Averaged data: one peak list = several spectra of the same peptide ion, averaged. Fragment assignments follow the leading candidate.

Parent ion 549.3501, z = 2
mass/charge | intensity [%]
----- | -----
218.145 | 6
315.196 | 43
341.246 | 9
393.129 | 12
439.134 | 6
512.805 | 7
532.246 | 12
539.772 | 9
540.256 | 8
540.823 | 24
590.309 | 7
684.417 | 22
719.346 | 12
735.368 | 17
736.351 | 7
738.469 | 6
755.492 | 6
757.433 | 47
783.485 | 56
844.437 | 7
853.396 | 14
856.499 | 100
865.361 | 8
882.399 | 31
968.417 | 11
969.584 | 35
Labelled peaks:
y2: 218.145
y3: 315.196
b3: 341.246
precursor-NH3^2: 540.823
b6: 684.417
a7: 755.492
y7: 757.433
b7: 783.485
y8: 856.499
y9: 969.584
Best candidate: KIVTEIVPAK
Probability: 99%
PTMs: none
Chemical formula: C51H92N12O14
Theoretical neutral mass: 1096.6856 Da
Intensity explained: 67%
Bonds covered: 6 of 9
Order not shown by the fragments: T4-I6, A9-K10

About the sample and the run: Material from Zea mays was analysed. The experiment used CID for fragmentation.